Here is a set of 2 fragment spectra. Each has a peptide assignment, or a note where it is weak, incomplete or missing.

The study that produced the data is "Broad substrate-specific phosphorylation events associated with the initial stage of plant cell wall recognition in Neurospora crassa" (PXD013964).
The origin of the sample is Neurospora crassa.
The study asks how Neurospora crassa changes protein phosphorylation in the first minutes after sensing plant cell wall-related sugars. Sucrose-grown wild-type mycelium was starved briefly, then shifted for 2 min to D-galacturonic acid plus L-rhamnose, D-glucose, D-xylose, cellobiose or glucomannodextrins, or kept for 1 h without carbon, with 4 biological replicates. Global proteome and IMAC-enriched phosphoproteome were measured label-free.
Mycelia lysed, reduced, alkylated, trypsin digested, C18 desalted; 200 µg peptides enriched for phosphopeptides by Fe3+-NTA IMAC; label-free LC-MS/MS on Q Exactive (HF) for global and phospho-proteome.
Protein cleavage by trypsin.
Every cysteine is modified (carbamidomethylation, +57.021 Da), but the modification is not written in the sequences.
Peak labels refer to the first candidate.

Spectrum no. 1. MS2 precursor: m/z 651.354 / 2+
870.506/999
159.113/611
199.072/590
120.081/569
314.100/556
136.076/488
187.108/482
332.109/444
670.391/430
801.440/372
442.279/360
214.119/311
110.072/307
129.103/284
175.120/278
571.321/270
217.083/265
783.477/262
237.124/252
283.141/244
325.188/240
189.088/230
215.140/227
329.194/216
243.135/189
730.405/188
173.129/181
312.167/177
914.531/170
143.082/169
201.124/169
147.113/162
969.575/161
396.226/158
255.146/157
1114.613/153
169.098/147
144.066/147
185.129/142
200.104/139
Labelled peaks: -
Best candidate: no confident match
Neutral mass: 1300.693 Da

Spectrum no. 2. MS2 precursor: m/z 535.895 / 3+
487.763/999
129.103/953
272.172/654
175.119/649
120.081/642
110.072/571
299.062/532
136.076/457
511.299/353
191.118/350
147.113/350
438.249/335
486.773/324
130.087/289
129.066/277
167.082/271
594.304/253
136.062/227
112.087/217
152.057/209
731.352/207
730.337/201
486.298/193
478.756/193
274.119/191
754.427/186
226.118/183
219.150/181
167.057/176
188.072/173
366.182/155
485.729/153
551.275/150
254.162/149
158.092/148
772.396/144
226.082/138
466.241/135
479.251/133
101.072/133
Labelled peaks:
175.119 y1
110.072 imm(H)
136.076 imm(Y)
594.304 y4
112.087 imm(R-NH3)
731.352 y5
366.182 y5^2
485.729 y7-H2O^2
551.275 y8^2
158.092 y1-NH3
466.241 y3
101.072 imm(Q)
Best candidate: S(ph)SSYLQEHQQYR
Confidence: 30%
Also possible: SS(ph)SYLQEHQQYR (30%); SSS(ph)YLQEHQQYR (20%); SSSY(ph)LQEHQQYR (10%)
Neutral mass: 1604.663 Da